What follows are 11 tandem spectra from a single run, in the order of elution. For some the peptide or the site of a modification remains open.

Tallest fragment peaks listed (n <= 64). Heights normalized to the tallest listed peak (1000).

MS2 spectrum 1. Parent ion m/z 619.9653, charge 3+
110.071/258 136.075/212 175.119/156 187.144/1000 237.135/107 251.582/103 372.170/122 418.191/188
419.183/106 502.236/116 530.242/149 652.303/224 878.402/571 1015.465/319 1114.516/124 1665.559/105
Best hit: TLGTYAHVHPESGAFDR - 0.90
Elemental formula: C82H120N24O26
Precursor mass error: -3.5 ppm
Backbone bonds with an ion: 5 of 16
Residues whose order the peaks leave open: T1-H7, P10-E11, S12-D16
Identified fragments:
m/z 110.07: imm. H
m/z 136.08: imm. Y
m/z 175.12: y1
m/z 187.14: a2
m/z 237.14: int HV
m/z 372.17: int YAH
m/z 652.30: y6
m/z 878.40: y8
m/z 1015.47: y9
m/z 1114.52: y10

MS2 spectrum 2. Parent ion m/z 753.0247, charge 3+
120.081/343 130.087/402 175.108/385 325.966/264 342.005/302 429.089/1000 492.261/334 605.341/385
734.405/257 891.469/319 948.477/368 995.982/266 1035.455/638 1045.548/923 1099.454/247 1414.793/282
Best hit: TTFESM[Oxidation]RDDLPGSAQIVMSR - 0.90
Elemental formula: C93H153N27O34S2
Precursor mass error: +0.4 ppm
Backbone bonds with an ion: 6 of 19
Residues whose order the peaks leave open: T1-D9, S13-Q15, V17-R20
Identified fragments:
m/z 120.08: imm. F
m/z 175.11: a2
m/z 492.26: y4
m/z 605.34: y5
m/z 891.47: y8
m/z 948.48: y9
m/z 1045.55: y10
m/z 1099.45: b9

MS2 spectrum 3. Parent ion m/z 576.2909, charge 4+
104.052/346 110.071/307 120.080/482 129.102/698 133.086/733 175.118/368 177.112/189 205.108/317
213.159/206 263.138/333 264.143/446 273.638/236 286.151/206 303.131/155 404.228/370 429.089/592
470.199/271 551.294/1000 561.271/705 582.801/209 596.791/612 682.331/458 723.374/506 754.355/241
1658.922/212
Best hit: KATGVEHPWDAISDLMFTQR - 0.90
Elemental formula: C102H156N28O31S
Precursor mass error: +5.8 ppm
Backbone bonds with an ion: 8 of 19
Residues whose order the peaks leave open: K1-H7, P8-D10, I12-D14, T18-Q19
Identified fragments:
m/z 104.05: imm. M
m/z 110.07: imm. H
m/z 120.08: imm. F
m/z 175.12: y1
m/z 286.15: y2-NH3
m/z 404.23: y3
m/z 470.20: int PWDA
m/z 551.29: y4
m/z 561.27: b10++
m/z 582.80: y10-NH3++
m/z 596.79: b11++
m/z 682.33: y5
m/z 723.37: b7
m/z 754.36: b14++

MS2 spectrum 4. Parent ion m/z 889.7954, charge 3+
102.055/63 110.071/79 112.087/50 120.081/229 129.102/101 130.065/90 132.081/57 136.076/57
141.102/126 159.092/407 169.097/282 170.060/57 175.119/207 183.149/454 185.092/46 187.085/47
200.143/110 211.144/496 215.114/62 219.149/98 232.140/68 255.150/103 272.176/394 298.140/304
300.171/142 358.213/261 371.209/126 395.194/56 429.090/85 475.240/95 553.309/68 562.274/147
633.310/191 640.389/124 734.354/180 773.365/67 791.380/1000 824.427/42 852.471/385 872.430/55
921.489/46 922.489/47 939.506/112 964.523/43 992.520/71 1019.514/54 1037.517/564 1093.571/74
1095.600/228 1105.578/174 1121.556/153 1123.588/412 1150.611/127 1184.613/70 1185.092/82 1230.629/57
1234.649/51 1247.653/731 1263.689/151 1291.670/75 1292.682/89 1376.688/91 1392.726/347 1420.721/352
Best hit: WLAIRPDSPSPAEPLFVGTASGWGR - 0.99
Elemental formula: C123H183N33O34
Precursor mass error: +1.4 ppm
Backbone bonds with an ion: 17 of 24
Residues whose order the peaks leave open: W1-L2, I4-R5, P6-D7, P9-S10, P11-A12, F16-V17, G22-W23
Identified fragments:
m/z 102.06: imm. E
m/z 112.09: imm. R-NH3
m/z 120.08: imm. F
m/z 141.10: int PA-CO
m/z 159.09: imm. W
m/z 169.10: int PA
m/z 175.12: y1
m/z 183.15: int PL-CO
m/z 185.09: int SP
m/z 211.14: int PL
m/z 215.11: y2-NH3
m/z 232.14: y2
m/z 272.18: a2
m/z 298.14: int PAE
m/z 300.17: b2
m/z 358.21: int PLF
m/z 371.21: b3
m/z 395.19: int PAEP
m/z 475.24: y4
m/z 562.27: y5
m/z 633.31: y6
m/z 640.39: b5
m/z 734.35: y7
m/z 773.37: y8-H2O
m/z 791.38: y8
m/z 852.47: b7
m/z 872.43: y9-H2O
m/z 921.49: b8-H2O
m/z 922.49: b8-NH3
m/z 939.51: b8
m/z 1037.52: y10
m/z 1095.60: a10
m/z 1105.58: b10-H2O
m/z 1123.59: b10
m/z 1150.61: y11
m/z 1184.61: y23++
m/z 1230.63: y12-NH3
m/z 1247.65: y12
m/z 1263.69: a12
m/z 1291.67: b12
m/z 1292.68: b12 13C
m/z 1376.69: y13
m/z 1392.73: a13
m/z 1420.72: b13

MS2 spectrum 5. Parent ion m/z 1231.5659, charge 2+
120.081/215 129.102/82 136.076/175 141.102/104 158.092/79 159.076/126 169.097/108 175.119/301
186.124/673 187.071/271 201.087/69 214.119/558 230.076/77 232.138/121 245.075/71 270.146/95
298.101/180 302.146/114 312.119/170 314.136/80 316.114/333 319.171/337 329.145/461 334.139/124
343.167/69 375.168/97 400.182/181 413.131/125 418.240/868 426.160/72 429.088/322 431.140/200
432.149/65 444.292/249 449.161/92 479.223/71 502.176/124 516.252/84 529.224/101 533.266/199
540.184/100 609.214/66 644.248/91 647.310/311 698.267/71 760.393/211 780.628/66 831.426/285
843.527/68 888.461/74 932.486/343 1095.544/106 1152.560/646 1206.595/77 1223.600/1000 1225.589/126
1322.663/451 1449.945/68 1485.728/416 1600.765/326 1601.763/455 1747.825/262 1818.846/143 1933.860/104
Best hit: NVDAEDAFDYVAGYTAINDVSGR - 0.90
Elemental formula: C106H156N28O40
Precursor mass error: +5.6 ppm
Backbone bonds with an ion: 21 of 22
Residues whose order the peaks leave open: N1-V2
Identified fragments:
m/z 120.08: imm. F
m/z 136.08: imm. Y
m/z 158.09: y1-NH3
m/z 159.08: int DA-CO
m/z 175.12: y1
m/z 186.12: a2
m/z 187.07: int DA
m/z 201.09: int AE
m/z 214.12: b2
m/z 230.08: int ND
m/z 232.14: y2
m/z 245.08: int ED
m/z 298.10: int DAE-H2O
m/z 302.15: y3-NH3
m/z 312.12: b3-NH3
m/z 316.11: int DAE
m/z 319.17: y3
m/z 329.15: b3
m/z 334.14: int DAF
m/z 400.18: b4
m/z 418.24: y4
m/z 431.14: int DAED
m/z 529.22: b5
m/z 533.27: y5
m/z 644.25: b6
m/z 647.31: y6
m/z 698.27: b7-NH3
m/z 760.39: y7
m/z 831.43: y8
m/z 932.49: y9
m/z 1095.54: y10
m/z 1152.56: y11
m/z 1223.60: y12
m/z 1322.66: y13
m/z 1485.73: y14
m/z 1600.77: y15
m/z 1601.76: y15 13C
m/z 1747.83: y16
m/z 1818.85: y17

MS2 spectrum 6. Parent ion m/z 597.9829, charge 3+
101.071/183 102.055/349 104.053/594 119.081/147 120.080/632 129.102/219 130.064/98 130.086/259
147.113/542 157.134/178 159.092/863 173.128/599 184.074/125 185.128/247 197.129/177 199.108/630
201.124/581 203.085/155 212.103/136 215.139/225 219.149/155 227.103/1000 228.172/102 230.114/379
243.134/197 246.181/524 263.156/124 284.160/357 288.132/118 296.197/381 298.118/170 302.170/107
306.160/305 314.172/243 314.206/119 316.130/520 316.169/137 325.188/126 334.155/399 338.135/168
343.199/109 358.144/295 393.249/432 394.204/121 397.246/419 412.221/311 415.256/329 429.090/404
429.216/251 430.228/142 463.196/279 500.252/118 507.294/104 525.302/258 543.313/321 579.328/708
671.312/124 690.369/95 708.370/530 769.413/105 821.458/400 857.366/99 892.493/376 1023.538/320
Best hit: LSLTQPEMALEWFVK - 0.99
Elemental formula: C84H130N18O23S
Precursor mass error: -0.5 ppm
Backbone bonds with an ion: 12 of 14
Residues whose order the peaks leave open: L1-S2, P6-E7
Identified fragments:
m/z 101.07: imm. Q
m/z 102.06: imm. E
m/z 104.05: imm. M
m/z 120.08: imm. F
m/z 129.10: y1-H2O
m/z 130.09: y1-NH3
m/z 147.11: y1
m/z 157.13: int AL-CO
m/z 159.09: imm. W
m/z 173.13: a2
m/z 185.13: int AL
m/z 197.13: y3++
m/z 199.11: int PE-CO
m/z 201.12: b2
m/z 203.09: int MA
m/z 212.10: int TQ-H2O
m/z 215.14: int LT
m/z 227.10: int PE
m/z 228.17: y2-H2O
m/z 230.11: int TQ
m/z 243.13: int LE
m/z 246.18: y2
m/z 284.16: int SLT-H2O
m/z 288.13: int EW-CO
m/z 296.20: b3-H2O
m/z 298.12: int EW-H2O
m/z 302.17: int SLT
m/z 306.16: int WF-CO
m/z 314.17: int ALE
m/z 314.21: b3
m/z 316.13: int EW
m/z 316.17: int MAL
m/z 325.19: int LTQ-H2O
m/z 334.16: int WF
m/z 343.20: int LTQ
m/z 358.14: int PEM
m/z 393.25: y3
m/z 397.25: b4-H2O
m/z 415.26: b4
m/z 429.22: int LEW
m/z 430.23: int SLTQ
m/z 463.20: int EWF
m/z 500.25: int ALEW
m/z 525.30: b5-H2O
m/z 543.31: b5
m/z 579.33: y4
m/z 690.37: y5-H2O
m/z 708.37: y5
m/z 769.41: b7
m/z 821.46: y6
m/z 892.49: y7
m/z 1023.54: y8

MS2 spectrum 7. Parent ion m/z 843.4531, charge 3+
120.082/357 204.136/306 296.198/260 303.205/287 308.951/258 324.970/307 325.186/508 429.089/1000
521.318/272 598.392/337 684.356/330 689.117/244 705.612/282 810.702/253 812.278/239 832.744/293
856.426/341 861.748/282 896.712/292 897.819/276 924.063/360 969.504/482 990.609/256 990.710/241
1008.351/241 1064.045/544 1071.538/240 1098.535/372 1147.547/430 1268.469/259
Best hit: DAIDRIDGLETLM[Oxidation]FPLNPVVVGK - 0.90
Elemental formula: C113H186N28O35S
Precursor mass error: +0.7 ppm
Backbone bonds with an ion: 8 of 22
Residues whose order the peaks leave open: D1-I6, D7-G8, T11-N17, P18-V19, G22-K23
Identified fragments:
m/z 120.08: imm. F
m/z 204.14: y2
m/z 296.20: int PVV
m/z 303.21: y3
m/z 325.19: int PLN
m/z 598.39: y6
m/z 684.36: b6
m/z 856.43: b8
m/z 969.50: b9
m/z 1064.05: b19++
m/z 1098.54: b10

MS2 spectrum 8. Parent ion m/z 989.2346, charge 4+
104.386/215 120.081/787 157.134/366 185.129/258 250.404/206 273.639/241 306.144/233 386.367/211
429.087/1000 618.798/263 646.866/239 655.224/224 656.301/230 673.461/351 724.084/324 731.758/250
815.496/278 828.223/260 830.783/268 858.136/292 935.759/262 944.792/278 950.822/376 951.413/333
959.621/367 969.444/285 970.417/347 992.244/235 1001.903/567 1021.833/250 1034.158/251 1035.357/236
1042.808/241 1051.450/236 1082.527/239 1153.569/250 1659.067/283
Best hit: ALGDTGHESTIATFGAIALNWLEQEGANQM[Oxidation]VEHVLSK - 0.60
Identified fragments:
m/z 120.08: imm. F
m/z 157.13: a2
m/z 185.13: b2
m/z 306.14: int TFG
m/z 618.80: b13-H2O++
m/z 951.41: b10-H2O
m/z 969.44: b10
m/z 1082.53: b11
m/z 1153.57: b12

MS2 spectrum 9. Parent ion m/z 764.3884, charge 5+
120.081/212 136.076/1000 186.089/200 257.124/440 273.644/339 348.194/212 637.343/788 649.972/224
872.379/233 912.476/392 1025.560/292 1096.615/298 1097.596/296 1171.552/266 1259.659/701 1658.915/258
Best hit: AASVEEAVDIAASLDAETAYVIGGAAIYALFQPHLDR - 0.60
Identified fragments:
m/z 120.08: imm. F
m/z 136.08: imm. Y
m/z 186.09: int GGA
m/z 257.12: int GGAA
m/z 348.19: int AIY
m/z 637.34: y5
m/z 912.48: y7
m/z 1025.56: y8
m/z 1259.66: y10

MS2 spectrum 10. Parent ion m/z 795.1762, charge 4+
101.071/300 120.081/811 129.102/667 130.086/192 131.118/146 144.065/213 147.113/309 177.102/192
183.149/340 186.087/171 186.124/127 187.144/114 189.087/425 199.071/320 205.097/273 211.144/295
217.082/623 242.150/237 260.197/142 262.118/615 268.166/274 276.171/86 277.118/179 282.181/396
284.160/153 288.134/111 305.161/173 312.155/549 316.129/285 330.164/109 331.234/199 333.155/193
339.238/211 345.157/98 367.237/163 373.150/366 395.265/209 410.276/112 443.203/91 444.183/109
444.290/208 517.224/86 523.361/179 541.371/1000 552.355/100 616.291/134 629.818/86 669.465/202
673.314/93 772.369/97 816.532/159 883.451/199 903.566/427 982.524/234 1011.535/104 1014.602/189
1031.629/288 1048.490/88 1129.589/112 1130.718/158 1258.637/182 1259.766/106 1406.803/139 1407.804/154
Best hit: DTIQGFGAPLGVGKESDVFEVQSFKPLALK - 0.90
Elemental formula: C146H229N35O44
Precursor mass error: -0.0 ppm
Backbone bonds with an ion: 11 of 29
Residues whose order the peaks leave open: D1-T2, Q4-V18, F19-V21, P26-L27
Identified fragments:
m/z 101.07: imm. Q
m/z 120.08: imm. F
m/z 129.10: y1-H2O
m/z 130.09: y1-NH3
m/z 147.11: y1
m/z 177.10: int GF-CO
m/z 183.15: int PL-CO
m/z 186.09: int QG
m/z 186.12: int GK
m/z 189.09: a2
m/z 199.07: b2-H2O
m/z 205.10: int GF
m/z 211.14: int PL
m/z 217.08: b2
m/z 242.15: int IQ
m/z 260.20: y2
m/z 262.12: int GFG
m/z 268.17: int PLG
m/z 276.17: int FK
m/z 277.12: int FE
m/z 282.18: int APL
m/z 312.16: b3-H2O
m/z 330.16: b3
m/z 331.23: y3
m/z 333.16: int QGF
m/z 339.24: int KPL
m/z 367.24: int PLGV
m/z 395.27: int PLAL
m/z 410.28: int KPLA
m/z 541.37: y5
m/z 669.47: y6
m/z 772.37: b8-H2O
m/z 816.53: y7
m/z 903.57: y8
m/z 1014.60: y9-NH3
m/z 1031.63: y9
m/z 1406.80: y12
m/z 1407.80: y12 13C

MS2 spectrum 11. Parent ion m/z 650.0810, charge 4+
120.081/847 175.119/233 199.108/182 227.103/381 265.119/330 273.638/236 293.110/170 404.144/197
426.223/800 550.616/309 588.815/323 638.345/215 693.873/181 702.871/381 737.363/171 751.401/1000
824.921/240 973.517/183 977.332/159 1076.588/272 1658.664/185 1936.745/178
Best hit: EYEALETLFPEVSVPRPVDHNR - 0.90
Elemental formula: C116H177N31O37
Precursor mass error: +1.0 ppm
Backbone bonds with an ion: 9 of 21
Residues whose order the peaks leave open: E1-Y2, E3-L8, S13-R16, P17-D19, H20-N21
Identified fragments:
m/z 120.08: imm. F
m/z 175.12: y1
m/z 199.11: int PE-CO
m/z 227.10: int PE
m/z 265.12: a2
m/z 293.11: b2
m/z 404.14: b3-H2O
m/z 426.22: y3
m/z 588.82: y10++
m/z 638.35: y11++
m/z 693.87: y12-H2O++
m/z 702.87: y12++
m/z 737.36: y6
m/z 751.40: y13++
m/z 824.92: y14++

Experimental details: Species sampled: Haloferax volcanii. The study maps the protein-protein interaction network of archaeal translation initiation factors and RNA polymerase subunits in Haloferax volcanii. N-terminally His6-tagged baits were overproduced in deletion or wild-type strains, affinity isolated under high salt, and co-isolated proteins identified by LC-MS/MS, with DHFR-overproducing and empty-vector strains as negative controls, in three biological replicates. Sample conditions: material: cytoplasmic extract, nickel affinity eluate; extract: His6-tag co-affinity isolation, tryptic digest. For digestion, trypsin was used. Instrument: LTQ Orbitrap Velos (fragmentation by HCD).